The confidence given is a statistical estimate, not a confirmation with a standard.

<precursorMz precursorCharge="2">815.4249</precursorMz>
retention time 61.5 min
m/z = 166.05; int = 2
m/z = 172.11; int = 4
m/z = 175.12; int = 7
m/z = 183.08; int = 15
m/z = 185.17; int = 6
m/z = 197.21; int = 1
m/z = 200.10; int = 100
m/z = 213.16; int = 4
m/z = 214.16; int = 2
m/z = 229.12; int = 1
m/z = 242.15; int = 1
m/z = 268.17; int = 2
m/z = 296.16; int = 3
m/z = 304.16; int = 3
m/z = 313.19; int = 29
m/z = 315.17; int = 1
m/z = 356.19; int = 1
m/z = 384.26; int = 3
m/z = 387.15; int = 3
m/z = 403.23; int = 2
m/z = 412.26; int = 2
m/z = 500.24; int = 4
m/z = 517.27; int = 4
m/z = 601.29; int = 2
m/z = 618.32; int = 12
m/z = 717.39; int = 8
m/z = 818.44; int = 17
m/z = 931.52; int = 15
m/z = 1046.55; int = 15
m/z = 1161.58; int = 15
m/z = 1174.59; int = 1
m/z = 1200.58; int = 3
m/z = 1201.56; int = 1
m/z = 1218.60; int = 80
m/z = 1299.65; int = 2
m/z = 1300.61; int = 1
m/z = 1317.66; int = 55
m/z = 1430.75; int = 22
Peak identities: 175.12 (y1 +R) | 304.16 (y2 +E) | 403.23 (y3 +V) | 517.27 (y4 +N) | 618.32 (y5 +T) | 717.39 (y6 +V) | 818.44 (y7 +T) | 931.52 (y8 +L) | 1046.55 (y9 +D) | 1161.58 (y10 +D) | 1218.60 (y11 +G) | 1317.66 (y12 +V) | 1430.75 (y13 +I) | 200.10 (b2 +AQ) | 313.19 (b3 +I) | 412.26 (b4 +V) | 1299.65 (y12-H2O) | 183.08 (b2-NH3) | 296.16 (b3-NH3) | 172.11 (a2) | 384.26 (a4) | 185.17 (internal-IV-CO) | 213.16 (internal-IV) | 214.16 (internal-QI-CO) | 229.12 (internal-DL) | 242.15 (internal-QI) | 315.17 (internal-VTN) | 387.15 (internal-VGDD)
Top hit: AQIVGDDLTVTNVER
Certainty: 0.99
Calculated mass: 1628.8370 Da
Precursor error: -1.1 ppm
Measured neutral mass: 1628.835 Da

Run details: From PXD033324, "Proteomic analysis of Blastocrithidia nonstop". Sample details: organism: Blastocrithidia nonstop; strain: p57; material: cells; extract: tryptic peptides (FASP). The digestion used trypsin. Measured on LTQ Orbitrap Elite (HCD).